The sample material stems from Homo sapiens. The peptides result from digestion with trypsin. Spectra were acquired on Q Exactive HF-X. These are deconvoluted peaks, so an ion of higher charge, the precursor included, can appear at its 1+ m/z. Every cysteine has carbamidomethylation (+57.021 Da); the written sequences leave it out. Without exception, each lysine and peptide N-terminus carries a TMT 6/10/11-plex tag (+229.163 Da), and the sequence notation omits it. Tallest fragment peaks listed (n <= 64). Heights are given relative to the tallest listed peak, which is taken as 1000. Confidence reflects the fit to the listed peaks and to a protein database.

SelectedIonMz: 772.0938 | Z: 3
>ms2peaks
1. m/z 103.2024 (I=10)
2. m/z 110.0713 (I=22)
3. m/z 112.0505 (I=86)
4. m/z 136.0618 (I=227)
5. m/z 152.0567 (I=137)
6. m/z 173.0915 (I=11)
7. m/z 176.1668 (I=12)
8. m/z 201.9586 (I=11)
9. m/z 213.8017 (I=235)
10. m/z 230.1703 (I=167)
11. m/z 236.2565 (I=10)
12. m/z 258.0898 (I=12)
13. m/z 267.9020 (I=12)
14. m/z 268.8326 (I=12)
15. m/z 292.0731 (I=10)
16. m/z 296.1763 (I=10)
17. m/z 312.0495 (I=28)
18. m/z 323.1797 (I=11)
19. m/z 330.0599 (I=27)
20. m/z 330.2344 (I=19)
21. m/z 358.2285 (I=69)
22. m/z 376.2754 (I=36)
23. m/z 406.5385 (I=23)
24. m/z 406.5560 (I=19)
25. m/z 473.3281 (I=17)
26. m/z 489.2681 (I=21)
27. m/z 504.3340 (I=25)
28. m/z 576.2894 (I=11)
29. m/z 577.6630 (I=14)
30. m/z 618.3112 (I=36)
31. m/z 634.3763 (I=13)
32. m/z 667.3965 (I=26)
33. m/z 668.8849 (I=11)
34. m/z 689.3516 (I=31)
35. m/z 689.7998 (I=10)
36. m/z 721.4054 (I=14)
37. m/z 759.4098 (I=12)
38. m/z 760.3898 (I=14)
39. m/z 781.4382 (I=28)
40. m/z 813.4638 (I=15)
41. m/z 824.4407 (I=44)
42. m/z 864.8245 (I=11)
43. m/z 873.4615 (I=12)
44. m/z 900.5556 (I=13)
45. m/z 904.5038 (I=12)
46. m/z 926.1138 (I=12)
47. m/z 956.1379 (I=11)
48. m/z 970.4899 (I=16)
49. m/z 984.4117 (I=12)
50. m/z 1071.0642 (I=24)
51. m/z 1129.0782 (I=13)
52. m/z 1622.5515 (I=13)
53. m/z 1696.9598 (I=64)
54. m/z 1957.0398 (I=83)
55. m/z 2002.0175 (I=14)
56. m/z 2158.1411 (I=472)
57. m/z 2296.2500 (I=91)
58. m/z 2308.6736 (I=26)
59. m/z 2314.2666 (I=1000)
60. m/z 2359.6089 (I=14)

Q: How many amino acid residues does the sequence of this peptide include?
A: Number of residues: 14.

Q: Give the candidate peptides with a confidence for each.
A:
1. QMEAALSSKENYQK (very high)

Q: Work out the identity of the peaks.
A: 230.1703 (tag ion); 330.2344 (a1); 358.2285 (b1); 376.2754 (y1); 489.2681 (b2); 504.3340 (y2); 618.3112 (b3); 634.3763 (y6 2+); 667.3965 (y3); 668.8849 (y7-H2O 2+); 689.3516 (b4); 721.4054 (y8 2+); 760.3898 (b5); 781.4382 (y4); 813.4638 (y10 2+); 824.4407 (b11 2+); 873.4615 (b6); 904.5038 (y12-H2O 2+); 1696.9598 (y11); 1957.0398 (y13); 2314.2666 (p)

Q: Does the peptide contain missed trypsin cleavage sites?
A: Yes: after K9 (1 in all).

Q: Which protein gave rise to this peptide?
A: Mitochondrial peptide methionine sulfoxide reductase (MSRA, Q9UJ68), residues 168 to 181.